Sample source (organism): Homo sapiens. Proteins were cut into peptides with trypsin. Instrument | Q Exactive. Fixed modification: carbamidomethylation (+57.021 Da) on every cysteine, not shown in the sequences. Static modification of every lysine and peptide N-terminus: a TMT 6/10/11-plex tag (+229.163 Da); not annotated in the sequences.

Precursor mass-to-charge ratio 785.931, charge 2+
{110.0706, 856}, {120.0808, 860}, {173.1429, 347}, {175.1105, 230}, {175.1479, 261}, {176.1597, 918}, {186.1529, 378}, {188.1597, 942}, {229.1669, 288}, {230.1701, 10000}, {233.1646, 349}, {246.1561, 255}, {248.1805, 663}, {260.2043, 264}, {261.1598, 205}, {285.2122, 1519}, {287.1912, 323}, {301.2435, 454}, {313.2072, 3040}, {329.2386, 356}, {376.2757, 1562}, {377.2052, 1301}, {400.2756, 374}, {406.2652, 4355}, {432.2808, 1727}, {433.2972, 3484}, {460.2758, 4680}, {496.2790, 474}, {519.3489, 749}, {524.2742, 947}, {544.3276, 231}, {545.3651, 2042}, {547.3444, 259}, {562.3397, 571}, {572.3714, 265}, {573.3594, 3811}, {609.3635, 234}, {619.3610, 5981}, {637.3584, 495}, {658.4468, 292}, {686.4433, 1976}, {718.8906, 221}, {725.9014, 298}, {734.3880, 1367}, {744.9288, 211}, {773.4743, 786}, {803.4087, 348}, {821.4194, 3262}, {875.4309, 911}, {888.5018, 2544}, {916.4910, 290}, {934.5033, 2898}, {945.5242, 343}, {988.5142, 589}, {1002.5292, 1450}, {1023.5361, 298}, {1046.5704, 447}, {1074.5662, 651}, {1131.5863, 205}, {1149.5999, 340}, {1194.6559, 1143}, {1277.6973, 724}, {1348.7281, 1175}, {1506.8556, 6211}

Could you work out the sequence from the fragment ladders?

With a charge of 2+, the precursor at m/z 785.931 amounts to 1569.847 Da as a neutral molecule.

y series, read from the C-terminus, beginning at water plus a proton (19.018):
y1 376.2757: +357.2579 = K(+229.16)
y2 433.2972: +57.0215 = G
y3 562.3397: +129.0425 = E
y4 619.3610: +57.0213 = G
y5 734.3880: +115.0270 = D
y6 821.4194: +87.0314 = S
y7 934.5033: +113.0839 = L/I
y9 1194.6559: +260.1526 = a gap that may be F + L/I (this step gives no order)
Remaining mass between the last y ion and MH+: 376.20 = M(+15.99) with the terminal +229.16

b ions, from the N-terminus, starting at a proton (1.007):
b1 377.2052: +376.1979 = M(+15.99) with the terminal +229.16
b2 524.2742: +147.0690 = F
b3 637.3584: +113.0842 = L/I

The matching peptide is M[Oxidation]FILSDGEGK; 1569.848 Da is its calculated mass. Telling L from I takes more than these masses.

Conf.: 99%
Fragment assignments: 120.0808 Imm-F | 230.1701 cleaved tag | 376.2757 y1 | 377.2052 b1 | 433.2972 y2 | 460.2758 b2-CH4SO | 496.2790 a2 | 524.2742 b2 | 544.3276 y3-H2O | 562.3397 y3 | 573.3594 b3-CH4SO | 609.3635 a3 | 619.3610 y4 | 637.3584 b3 | 686.4433 b4-CH4SO | 734.3880 y5 | 773.4743 b5-CH4SO | 803.4087 y6-H2O | 821.4194 y6 | 888.5018 b6-CH4SO | 916.4910 y7-H2O | 934.5033 y7 | 945.5242 b7-CH4SO | 1074.5662 b8-CH4SO | 1131.5863 b9-CH4SO | 1194.6559 y9